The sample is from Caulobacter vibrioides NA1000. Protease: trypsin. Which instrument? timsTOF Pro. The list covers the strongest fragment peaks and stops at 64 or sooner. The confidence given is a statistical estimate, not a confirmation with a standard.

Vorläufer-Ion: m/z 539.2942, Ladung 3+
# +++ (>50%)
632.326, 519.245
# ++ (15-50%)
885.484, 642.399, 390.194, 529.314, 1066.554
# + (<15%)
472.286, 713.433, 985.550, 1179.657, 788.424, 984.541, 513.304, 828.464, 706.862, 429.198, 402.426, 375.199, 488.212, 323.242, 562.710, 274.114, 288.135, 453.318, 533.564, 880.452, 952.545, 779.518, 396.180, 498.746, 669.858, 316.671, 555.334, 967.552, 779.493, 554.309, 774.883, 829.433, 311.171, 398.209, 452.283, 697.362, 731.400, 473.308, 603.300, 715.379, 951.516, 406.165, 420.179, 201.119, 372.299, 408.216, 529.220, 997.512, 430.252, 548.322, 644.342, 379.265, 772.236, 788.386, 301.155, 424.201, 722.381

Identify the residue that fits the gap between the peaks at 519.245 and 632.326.
gap=113.081; residue=leucine or isoleucine (L/I); residue mass=113.084

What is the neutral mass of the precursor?
1614.861 Da, where the mass equals 3 times (m/z − 1.00728).

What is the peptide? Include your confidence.
KLVMGIADGVLEADGK
Estimated confidence: confident, 99%

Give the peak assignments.
390.194 is y4, 519.245 is y5, 632.326 is y6, 316.671 is y6²⁺, 731.400 is y7, 788.424 is y8, 472.286 is b4, 529.314 is b5, 642.399 is b6, 713.433 is b7, 828.464 is b8, 885.484 is b9, 984.541 is b10, 301.155 is y3-H2O, 323.242 is b3-H2O, 288.135 is internal-VMG, 429.198 is internal-LEAD

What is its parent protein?
3-hydroxydecanoyl-[acyl-carrier-protein] dehydratase (fabA, B8GVZ8), residues 136 to 151.

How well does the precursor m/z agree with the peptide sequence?
The theoretical value, m/z 539.2956, yields a relative error of -2.7 ppm.